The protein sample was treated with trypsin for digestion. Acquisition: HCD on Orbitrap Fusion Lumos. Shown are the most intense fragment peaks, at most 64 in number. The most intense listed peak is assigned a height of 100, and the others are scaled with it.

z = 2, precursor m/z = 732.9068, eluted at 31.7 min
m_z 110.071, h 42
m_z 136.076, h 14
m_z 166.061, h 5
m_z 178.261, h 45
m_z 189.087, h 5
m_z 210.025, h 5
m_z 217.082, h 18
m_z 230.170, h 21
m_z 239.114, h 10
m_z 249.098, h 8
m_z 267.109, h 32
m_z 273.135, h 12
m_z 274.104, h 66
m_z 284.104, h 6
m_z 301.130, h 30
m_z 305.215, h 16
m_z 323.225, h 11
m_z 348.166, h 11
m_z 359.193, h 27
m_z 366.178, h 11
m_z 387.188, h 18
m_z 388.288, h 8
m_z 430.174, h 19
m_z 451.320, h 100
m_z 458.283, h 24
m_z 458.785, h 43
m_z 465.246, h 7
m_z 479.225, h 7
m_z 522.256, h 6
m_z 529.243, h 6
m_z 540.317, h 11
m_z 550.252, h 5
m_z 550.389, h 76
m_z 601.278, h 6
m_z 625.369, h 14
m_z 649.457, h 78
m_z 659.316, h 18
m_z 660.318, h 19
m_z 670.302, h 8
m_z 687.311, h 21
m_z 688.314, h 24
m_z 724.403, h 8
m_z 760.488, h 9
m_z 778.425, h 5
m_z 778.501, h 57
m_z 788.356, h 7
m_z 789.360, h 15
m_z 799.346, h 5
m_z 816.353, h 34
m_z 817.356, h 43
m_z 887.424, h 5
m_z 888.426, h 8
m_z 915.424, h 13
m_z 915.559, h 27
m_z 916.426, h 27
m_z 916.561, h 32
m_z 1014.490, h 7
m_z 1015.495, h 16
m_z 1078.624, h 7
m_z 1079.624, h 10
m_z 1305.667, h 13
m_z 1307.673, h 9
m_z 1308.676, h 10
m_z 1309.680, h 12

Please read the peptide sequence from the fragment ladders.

The neutral mass of the precursor (m/z 732.9068, 2+) is 1463.799 Da.

The y ions, taken from the C-terminus, build up from water plus a proton (19.018):
y1 451.320: +432.302 = K(+304.21)
y2 550.389: +99.069 = V
y3 649.457: +99.068 = V
y4 778.501: +129.044 = E
y5 915.559: +137.058 = H
y6 1078.624: +163.065 = Y
Delta (MH+ - last y): 386.18 = an unread stretch

b ions read from the N-terminal end; the starting point is a proton (1.007):
b2 217.082: +216.075 = possibly D + T, or E + S (order not shown)
b3 274.104: +57.022 = G
b4 387.188: +113.084 = L/I
b5 550.252: +163.064 = Y
b6 687.311: +137.059 = H
b7 816.353: +129.042 = E
b8 915.424: +99.071 = V
b9 1014.490: +99.066 = V
MH+ - H2O - last b ion: 432.31 = K(+304.21)

Sequence with mass gaps: {216.075}GLYHEVVK[TMTpro]. Mass does not tell L from I, so L stands for either.

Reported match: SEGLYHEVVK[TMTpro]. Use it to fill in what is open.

- SE: calculated 216.075, observed 216.075
Its calculated mass is 1463.794 Da, and the precursor gives 1463.799.

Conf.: very high
Fragment assignments: [(451.320, "y1"), (649.457, "y3"), (550.389, "y2"), (274.104, "b3"), (778.501, "y4"), (110.071, "imm H"), (816.353, "b7"), (267.109, "int HE"), (301.130, "int YH"), (915.559, "y5"), (359.193, "a4"), (458.283, "y5^2+"), (687.311, "b6"), (430.174, "int YHE"), (659.316, "a6"), (387.188, "b4"), (217.082, "b2"), (305.215, "intact tag"), (136.076, "imm Y"), (915.424, "b8"), (273.135, "int YH-CO"), (348.166, "int HEV-H2O"), (366.178, "int HEV"), (239.114, "int HE-CO"), (760.488, "y4-H2O"), (249.098, "int HE-H2O"), (465.246, "int HEVV"), (788.356, "a7"), (1014.490, "b9"), (1078.624, "y6"), (522.256, "a5"), (529.243, "int YHEV"), (189.087, "a2"), (887.424, "a8"), (550.252, "b5")]